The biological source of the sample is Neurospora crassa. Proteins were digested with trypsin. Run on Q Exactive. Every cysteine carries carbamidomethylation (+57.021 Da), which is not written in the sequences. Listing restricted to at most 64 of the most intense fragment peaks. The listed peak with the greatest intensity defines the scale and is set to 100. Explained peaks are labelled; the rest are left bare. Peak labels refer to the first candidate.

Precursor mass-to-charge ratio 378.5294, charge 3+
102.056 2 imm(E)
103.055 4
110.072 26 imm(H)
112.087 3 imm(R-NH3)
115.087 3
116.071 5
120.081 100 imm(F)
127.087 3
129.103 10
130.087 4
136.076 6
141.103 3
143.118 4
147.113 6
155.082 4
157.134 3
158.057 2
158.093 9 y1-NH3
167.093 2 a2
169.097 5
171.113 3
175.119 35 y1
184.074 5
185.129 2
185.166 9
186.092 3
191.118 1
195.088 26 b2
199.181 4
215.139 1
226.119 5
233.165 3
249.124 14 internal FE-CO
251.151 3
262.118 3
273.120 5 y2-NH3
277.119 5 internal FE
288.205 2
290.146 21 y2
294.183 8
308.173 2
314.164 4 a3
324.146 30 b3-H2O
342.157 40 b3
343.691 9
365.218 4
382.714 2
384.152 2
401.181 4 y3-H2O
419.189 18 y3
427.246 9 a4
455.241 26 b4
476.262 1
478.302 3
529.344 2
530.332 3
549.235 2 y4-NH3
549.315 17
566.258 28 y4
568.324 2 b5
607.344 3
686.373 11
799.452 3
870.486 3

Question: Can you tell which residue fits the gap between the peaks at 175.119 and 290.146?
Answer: A residue mass of 115.027, that of aspartate (D), matches the observed gap of 115.027.

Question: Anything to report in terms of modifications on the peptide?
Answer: No.

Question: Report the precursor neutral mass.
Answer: M = (m/z − 1.00728) × 3 = 1132.566 Da.

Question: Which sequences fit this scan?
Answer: HGFLIFEDR
P(correct): 0.99
Could also be: none

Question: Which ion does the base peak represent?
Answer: m/z 120.081: imm(F), the immonium ion of phenylalanine.

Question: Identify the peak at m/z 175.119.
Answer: The annotation at m/z 175.119 is y1, which stands for the last residue (R), charge 1+.